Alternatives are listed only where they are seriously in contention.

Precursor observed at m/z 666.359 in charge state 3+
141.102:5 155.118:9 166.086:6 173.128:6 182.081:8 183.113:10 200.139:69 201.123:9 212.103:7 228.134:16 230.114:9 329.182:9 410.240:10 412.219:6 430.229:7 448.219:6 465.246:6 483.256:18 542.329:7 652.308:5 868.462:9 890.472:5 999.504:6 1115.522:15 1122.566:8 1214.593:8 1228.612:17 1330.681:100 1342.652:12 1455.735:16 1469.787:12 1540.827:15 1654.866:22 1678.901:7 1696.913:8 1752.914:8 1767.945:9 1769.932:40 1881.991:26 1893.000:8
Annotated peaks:
m/z 200.139: a2
m/z 212.103: y2-H2O
m/z 228.134: b2
m/z 230.114: y2
m/z 542.329: y5
m/z 868.462: b7
m/z 999.504: b8
m/z 1214.593: b11
m/z 1342.652: b12
m/z 1455.735: b13
m/z 1678.901: b15-H2O
m/z 1696.913: b15
m/z 1752.914: y16-NH3
m/z 1767.945: b16
m/z 1769.932: y16
m/z 1881.991: b17
Candidates: {"NINEIRQMSGAQIKIANP": "99%"}
Mods: none
Formula: C84H145N27O27S
Cleavages seen: 9 of 17
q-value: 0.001
Species: Homo sapiens
Precursor neutral mass: 1996.055 Da
Order taken from the database: N1-I2, N3-Q7, S9-A11, K14-I15

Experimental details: The study covers Homo sapiens and Human immunodeficiency virus 1. Recorded for this sample: strain: CD4.221-C*12:02; material: B lymphoblastoid cells; treatment: HIV-1 NL4-3 PolV472A infection; genotype: virus Pol V472A mutant; time: 3 days post infection; extract: HLA class I peptides (W6/32 immunoprecipitation); fraction: odd fraction pool. No protease was used to prepare these peptides. Data were collected on Q Exactive HF.